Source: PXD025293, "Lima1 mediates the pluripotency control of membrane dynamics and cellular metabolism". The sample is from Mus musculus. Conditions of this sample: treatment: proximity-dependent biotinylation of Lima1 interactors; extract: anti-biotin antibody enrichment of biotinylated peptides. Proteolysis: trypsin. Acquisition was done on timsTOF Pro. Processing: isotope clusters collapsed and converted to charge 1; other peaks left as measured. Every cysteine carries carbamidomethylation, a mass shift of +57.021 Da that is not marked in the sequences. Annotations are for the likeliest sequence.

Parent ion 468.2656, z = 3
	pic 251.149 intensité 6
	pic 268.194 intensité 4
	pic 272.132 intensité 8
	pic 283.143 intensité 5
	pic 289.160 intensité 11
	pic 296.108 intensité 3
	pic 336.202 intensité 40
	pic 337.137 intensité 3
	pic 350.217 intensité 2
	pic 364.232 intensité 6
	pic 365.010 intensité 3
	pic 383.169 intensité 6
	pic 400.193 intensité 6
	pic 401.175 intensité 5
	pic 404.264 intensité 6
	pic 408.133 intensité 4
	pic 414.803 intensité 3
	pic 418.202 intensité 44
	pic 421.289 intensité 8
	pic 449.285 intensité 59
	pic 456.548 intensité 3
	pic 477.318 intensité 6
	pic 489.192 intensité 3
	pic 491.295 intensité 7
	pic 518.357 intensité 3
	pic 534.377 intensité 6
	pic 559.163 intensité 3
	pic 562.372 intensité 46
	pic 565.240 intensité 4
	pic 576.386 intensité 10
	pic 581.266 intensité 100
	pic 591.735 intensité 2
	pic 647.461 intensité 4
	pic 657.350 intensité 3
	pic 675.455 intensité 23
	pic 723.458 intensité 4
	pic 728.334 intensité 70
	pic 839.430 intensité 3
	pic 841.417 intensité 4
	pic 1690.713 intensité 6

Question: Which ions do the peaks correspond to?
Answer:
* 289.160 = y2
* 418.202 = y3
* 581.266 = y4
* 728.334 = y5
* 841.417 = y6
* 336.202 = b3
* 449.285 = b4
* 562.372 = b5
* 675.455 = b6
* 272.132 = y2-NH3
* 400.193 = y3-H2O
* 401.175 = y3-NH3
* 421.289 = a4
* 534.377 = a5
* 647.461 = a6
* 251.149 = HL internal
* 350.217 = VHL internal
* 364.232 = HLI internal
* 477.318 = HLIL internal

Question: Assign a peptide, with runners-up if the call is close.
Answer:
- VVHLILFYENR, 0.99

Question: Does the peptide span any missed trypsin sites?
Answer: Missed sites: 0.

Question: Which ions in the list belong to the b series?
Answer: b3, b4, b5 and b6.

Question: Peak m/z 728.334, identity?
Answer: The ion y5 accounts for m/z 728.334: the last 5 residues (FYENR), charge 1+.